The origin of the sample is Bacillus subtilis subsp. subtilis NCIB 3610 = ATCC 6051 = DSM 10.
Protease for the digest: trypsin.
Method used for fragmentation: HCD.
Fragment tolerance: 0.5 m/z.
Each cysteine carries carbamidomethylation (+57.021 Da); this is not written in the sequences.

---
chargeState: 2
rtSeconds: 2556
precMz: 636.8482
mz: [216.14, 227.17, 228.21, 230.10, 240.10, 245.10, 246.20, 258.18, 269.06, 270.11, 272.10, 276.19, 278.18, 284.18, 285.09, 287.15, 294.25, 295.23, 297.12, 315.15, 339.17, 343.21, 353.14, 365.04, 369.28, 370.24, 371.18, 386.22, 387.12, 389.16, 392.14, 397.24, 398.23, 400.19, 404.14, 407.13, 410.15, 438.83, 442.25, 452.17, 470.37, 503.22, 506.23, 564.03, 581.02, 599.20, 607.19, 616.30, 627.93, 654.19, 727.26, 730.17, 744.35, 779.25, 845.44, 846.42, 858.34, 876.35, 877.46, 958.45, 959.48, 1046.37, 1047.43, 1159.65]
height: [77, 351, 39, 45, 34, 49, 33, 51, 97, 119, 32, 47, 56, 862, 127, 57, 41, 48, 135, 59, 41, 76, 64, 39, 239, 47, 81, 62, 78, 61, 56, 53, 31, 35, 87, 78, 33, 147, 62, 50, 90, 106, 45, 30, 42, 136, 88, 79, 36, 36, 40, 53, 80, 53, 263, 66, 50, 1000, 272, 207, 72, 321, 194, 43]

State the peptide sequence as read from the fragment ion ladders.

Charge 2+ and m/z 636.8482 put the neutral mass of the precursor at 1271.682 Da.

Series: y; read from: C-terminus; start: water plus a proton (19.018):
y2 278.18: +259.16 = tentatively C(+57.02) + V, or K/Q + M, order unknown
y3 407.13: +128.95 = E
y4 506.23: +99.10 = V
y5 607.19: +100.96 = T
y7 779.25: +172.06 = tentatively A + T, or D + G, order unknown
y8 876.35: +97.10 = P
y10 1046.37: +170.02 = tentatively A + V, or G + L/I, order unknown
y11 1159.65: +113.28 = L/I
MH+ - last y ion: 113.04 = L/I

b ladder from the N-terminus, baseline proton = 1.007:
b2 227.17: +226.16 = tentatively E + P, or L/I + L/I, order unknown
b3 284.18: +57.01 = G
b4 397.24: +113.06 = L/I

Putting the steps together: LLGLP(172.06 Da)TVE(259.16 Da). This is not a full sequence. I and L are not distinguished.

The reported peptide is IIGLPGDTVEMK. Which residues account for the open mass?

172.06 Da is GD, whose residues add up to 172.048.
259.16 Da is MK, whose residues add up to 259.135.
Its calculated mass is 1271.680 Da, and the precursor gives 1271.682.

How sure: 0.99
Marked peaks:
- 227.17: b2
- 278.18: y2
- 284.18: b3
- 369.28: a4
- 389.16: y3-H2O
- 397.24: b4
- 407.13: y3
- 438.83: y8(2+)
- 506.23: y4
- 607.19: y5
- 627.93: parent-H2O(2+)
- 779.25: y7
- 858.34: y8-H2O
- 876.35: y8
- 877.46: y8+i
- 1046.37: y10
- 1047.43: y10+i
- 1159.65: y11